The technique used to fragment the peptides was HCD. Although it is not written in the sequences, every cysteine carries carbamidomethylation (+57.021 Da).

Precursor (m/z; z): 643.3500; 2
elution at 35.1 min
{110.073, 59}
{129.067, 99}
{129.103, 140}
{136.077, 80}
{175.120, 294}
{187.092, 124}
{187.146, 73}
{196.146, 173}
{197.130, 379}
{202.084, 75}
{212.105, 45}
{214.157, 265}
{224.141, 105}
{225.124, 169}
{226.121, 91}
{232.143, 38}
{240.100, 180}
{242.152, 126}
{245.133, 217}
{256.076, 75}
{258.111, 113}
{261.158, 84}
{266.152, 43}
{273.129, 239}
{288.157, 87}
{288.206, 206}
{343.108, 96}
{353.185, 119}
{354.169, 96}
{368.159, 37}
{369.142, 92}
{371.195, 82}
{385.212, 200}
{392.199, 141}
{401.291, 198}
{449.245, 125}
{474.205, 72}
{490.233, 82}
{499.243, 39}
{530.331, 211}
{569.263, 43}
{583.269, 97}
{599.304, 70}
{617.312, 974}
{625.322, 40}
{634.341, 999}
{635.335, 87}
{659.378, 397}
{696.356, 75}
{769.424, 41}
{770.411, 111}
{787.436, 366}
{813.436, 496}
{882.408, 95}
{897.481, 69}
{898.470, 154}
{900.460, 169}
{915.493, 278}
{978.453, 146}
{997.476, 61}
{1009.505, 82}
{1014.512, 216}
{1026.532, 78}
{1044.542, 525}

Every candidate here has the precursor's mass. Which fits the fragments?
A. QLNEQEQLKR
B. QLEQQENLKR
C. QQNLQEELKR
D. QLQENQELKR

B: QLEQQENLKR.

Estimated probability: 0.99
Ion assignments: {"y1": 175.120, "a2": 214.157, "b2-H2O": 224.141, "b2-NH3": 225.124, "b2": 242.152, "b3-H2O": 353.185, "b3-NH3": 354.169, "b3": 371.195, "y6-H2O++": 385.212, "y7-H2O++": 449.245, "b4": 499.243, "y4": 530.331, "parent-H2O++": 634.341, "y5": 659.378, "y6-H2O": 769.424, "y6-NH3": 770.411, "y6": 787.436, "y7-H2O": 897.481, "y7-NH3": 898.470, "y7": 915.493, "y8-H2O": 1026.532, "y8": 1044.542}